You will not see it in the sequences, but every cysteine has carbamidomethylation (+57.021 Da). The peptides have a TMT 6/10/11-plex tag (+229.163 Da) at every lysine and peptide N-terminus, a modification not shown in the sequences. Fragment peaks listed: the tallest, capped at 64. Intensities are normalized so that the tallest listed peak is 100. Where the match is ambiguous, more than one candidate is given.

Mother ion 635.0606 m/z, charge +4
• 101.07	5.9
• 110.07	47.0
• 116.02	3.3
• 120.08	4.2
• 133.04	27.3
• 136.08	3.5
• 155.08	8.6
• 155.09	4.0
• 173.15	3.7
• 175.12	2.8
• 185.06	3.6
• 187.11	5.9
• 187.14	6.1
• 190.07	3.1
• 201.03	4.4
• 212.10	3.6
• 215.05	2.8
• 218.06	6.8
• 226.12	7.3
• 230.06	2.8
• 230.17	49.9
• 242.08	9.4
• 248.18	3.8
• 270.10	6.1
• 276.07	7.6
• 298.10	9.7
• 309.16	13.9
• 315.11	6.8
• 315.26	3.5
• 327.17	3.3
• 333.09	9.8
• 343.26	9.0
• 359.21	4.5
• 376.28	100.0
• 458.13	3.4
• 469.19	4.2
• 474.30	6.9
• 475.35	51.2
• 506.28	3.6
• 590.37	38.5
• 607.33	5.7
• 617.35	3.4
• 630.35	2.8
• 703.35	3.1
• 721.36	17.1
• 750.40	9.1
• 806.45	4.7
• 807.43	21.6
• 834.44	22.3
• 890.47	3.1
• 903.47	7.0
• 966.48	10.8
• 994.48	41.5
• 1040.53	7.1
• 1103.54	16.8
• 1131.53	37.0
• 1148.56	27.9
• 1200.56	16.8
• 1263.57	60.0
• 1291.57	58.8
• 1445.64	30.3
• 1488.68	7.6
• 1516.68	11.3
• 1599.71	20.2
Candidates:
* LMCSLCHCPGATIGCDVK [99%]
Modifications: only the fixed ones; Chemical formula: C99[13C]8H179N27[15N]2O31S5; Calculated monoisotopic mass: 2536.2134 Da; Bond coverage: 14 of 17; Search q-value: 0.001; Protein: PHD finger protein 6 (PHF6, Q8IWS0); Residues: 80-97; Species: Homo sapiens; Precursor neutral mass: 2536.213 Da
What each peak is: 376.28 y1, 475.35 y2, 590.37 y3, 750.40 y4, 807.43 y5, 343.26 b1, 474.30 b2, 721.36 b4, 834.44 b5, 994.48 b6, 1131.53 b7, 1291.57 b8, 1445.64 b10, 1516.68 b11, 703.35 b4-18, 1599.71 b12-18, 315.26 a1, 806.45 a5, 966.48 a6, 1103.54 a7, 1263.57 a8, 1488.68 a11, 155.08 int(PG), 190.07 int(GC-28), 218.06 int(GC), 226.12 int(PGA), 270.10 int(CH-28), 276.07 int(CD), 298.10 int(CH), 315.11 int(CPG), 327.17 int(PGAT), 333.09 int(GCD), 458.13 int(CHC), 110.07 imm(H), 133.04 imm(C(cam)), 230.17 intact tag

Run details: The material is from Homo sapiens. Sample conditions: strain: iPSC line with NKX2-1 GFP and SFTPC tdTomato reporters; material: iPSC-derived alveolar epithelial type 2 cells; genotype: doxycycline-inducible KRAS G12D in AAVS1; extract: whole proteome; tmt mix: doxycycline vs vehicle. The enzyme used for digestion was trypsin. Instrument: Q Exactive HF-X. Where isotope peaks gave a fragment's charge, it was converted to its singly charged m/z.